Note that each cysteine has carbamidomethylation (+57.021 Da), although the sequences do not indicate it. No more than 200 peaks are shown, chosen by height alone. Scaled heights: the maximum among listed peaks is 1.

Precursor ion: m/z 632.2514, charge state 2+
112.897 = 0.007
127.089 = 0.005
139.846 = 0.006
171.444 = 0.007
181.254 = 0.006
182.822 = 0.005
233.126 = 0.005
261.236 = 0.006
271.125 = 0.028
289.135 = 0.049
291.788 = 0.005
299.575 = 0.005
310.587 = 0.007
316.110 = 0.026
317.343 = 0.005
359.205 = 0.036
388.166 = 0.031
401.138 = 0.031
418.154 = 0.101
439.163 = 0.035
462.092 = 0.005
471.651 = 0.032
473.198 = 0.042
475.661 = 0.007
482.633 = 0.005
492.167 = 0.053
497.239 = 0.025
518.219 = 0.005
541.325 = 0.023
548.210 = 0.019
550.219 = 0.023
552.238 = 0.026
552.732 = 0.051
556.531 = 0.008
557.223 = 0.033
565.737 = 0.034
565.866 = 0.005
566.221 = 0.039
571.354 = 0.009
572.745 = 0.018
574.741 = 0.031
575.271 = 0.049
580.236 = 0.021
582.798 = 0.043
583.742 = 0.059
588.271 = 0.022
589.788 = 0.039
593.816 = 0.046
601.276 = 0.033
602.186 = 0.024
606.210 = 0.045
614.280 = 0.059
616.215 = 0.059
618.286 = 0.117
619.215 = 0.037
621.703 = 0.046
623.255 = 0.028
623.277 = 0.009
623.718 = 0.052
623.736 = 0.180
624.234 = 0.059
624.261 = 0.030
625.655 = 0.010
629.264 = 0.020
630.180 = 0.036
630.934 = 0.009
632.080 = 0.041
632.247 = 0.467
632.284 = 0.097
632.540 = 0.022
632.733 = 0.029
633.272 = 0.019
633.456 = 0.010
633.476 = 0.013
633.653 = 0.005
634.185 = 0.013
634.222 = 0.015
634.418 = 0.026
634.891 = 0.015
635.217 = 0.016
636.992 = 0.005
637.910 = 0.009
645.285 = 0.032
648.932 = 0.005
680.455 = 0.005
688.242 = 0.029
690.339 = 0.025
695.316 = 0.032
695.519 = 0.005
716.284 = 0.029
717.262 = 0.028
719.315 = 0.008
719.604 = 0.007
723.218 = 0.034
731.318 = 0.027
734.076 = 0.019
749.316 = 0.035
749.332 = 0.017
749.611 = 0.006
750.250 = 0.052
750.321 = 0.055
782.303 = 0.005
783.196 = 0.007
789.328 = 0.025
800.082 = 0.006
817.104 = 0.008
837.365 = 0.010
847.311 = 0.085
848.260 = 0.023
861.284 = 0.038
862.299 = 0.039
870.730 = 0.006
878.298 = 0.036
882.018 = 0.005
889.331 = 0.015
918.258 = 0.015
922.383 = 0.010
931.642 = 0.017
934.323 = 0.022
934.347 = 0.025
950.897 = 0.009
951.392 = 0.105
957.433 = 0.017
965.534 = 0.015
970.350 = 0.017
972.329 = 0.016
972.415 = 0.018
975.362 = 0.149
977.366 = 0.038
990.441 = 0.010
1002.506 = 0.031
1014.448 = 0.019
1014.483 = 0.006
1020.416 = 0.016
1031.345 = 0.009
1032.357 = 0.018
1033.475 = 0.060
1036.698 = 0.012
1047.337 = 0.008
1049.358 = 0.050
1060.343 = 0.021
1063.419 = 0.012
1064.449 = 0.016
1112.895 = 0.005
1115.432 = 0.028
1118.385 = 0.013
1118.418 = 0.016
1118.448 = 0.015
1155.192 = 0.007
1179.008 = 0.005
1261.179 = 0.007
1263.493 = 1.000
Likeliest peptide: CKPQMNY[Phospho]DK (very high)
Modified residues: phosphorylation on Y7
Molecular formula: C49H79N14O19PS2
Error: +4.5 ppm
Explained intensity: 40%
Bond coverage: 5 of 8
Order not fixed by the main ion series: N6-K9
Annotation: 619.215 y4, 750.250 y5, 878.298 y6, 975.362 y7, 552.238 y8^2+, 289.135 b2, 645.285 b5, 602.186 y4-17, 861.284 y6-17, 271.125 b2-18, 623.255 prec-18^2+, 623.736 prec-17^2+, 632.247 prec^2+, 1263.493 prec, 624.234 prec-17^2+ iso1

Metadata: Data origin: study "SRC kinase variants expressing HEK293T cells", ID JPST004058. This sample is of Homo sapiens origin. Sample details: strain: HEK293T; material: cell lysate; extract: TiO2 phosphopeptide enrichment. The protease here was trypsin.